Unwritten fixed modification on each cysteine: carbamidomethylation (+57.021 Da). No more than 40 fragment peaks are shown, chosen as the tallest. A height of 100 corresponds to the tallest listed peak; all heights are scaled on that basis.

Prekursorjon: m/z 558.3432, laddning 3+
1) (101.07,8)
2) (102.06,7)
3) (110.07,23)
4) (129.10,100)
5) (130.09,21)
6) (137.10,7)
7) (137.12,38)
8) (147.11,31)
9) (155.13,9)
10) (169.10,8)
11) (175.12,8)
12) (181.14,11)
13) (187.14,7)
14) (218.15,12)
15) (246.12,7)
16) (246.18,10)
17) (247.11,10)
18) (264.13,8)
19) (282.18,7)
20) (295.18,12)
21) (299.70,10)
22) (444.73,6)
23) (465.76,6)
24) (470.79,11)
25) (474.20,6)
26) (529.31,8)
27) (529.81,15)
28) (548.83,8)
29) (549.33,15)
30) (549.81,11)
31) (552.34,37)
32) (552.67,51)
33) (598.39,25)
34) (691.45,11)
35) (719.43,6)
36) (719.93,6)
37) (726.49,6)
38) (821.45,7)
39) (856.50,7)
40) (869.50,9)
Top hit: QYAEKKAKKPALVAK (prob. 90%)
Chemical formula: C77H133N21O20
Calculated monoisotopic mass: 1672.0036 Da
Precursor error: +2.5 ppm
Order not fixed by the main ion series: Q1-Y2, A3-K8, P10-V13
Peaks accounted for: 147.11 y1 | 218.15 y2 | 598.39 y6 | 299.70 y6^2 | 726.49 y7 | 691.45 y13^2 | 129.10 y1-H2O | 130.09 y1-NH3 | 474.20 b4-H2O | 465.76 b8-NH3^2 | 529.31 b9-H2O^2 | 529.81 b9-NH3^2 | 719.43 b13-H2O^2 | 719.93 b13-NH3^2 | 101.07 a1 | 264.13 a2 | 552.34 precursor-H2O^3 | 552.67 precursor-NH3^3 | 169.10 int. PA | 282.18 int. PAL | 102.06 Imm-E

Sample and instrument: The biological material was derived from Homo sapiens. Enzyme: trypsin. Ion dissociation was performed by HCD.